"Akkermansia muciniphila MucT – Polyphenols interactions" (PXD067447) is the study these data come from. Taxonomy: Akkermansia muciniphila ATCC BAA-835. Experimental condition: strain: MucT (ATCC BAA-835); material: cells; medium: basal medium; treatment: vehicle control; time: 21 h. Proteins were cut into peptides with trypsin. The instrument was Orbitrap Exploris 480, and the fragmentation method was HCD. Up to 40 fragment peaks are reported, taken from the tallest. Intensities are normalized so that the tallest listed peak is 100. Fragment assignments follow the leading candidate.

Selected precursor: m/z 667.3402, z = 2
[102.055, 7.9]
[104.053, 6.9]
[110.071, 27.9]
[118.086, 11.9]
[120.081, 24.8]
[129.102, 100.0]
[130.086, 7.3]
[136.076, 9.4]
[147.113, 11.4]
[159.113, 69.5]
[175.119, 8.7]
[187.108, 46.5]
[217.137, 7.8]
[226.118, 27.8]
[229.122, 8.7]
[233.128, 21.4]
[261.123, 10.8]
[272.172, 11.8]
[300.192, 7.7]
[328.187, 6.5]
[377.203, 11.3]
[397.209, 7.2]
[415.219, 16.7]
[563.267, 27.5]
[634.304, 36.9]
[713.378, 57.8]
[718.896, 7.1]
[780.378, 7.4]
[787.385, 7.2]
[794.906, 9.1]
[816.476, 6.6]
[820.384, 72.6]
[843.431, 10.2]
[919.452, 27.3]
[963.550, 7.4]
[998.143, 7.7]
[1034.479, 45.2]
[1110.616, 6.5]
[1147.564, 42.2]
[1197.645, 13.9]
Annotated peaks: 147.113 is y1; 377.203 is y3; 563.267 is y5; 634.304 is y6; 820.384 is y7; 919.452 is y8; 1034.479 is y9; 1147.564 is y10; 187.108 is b2; 300.192 is b3; 415.219 is b4; 129.102 is y1-H2O; 130.086 is y1-NH3; 397.209 is b4-H2O; 159.113 is a2; 328.187 is VLD internal; 102.055 is immonium E
Match: SVLDVWAGETEK
Chance of being right: 90%
Mass error: +7.3 ppm | Explained intensity: 63% | Bonds covered: 8 of 11 | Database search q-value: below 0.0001 | From protein: Non-specific serine/threonine protein kinase (Amuc_1769, B2UMN1) | Residues: 768-779 | Neutral mass: 1332.666 Da
Further peaks fit a co-eluting peptide: ANKPYPMSFFMRPITAK (3+, m/z 667.02): 816.476 is y7; 963.550 is y8; 1110.616 is y9; 1197.645 is y10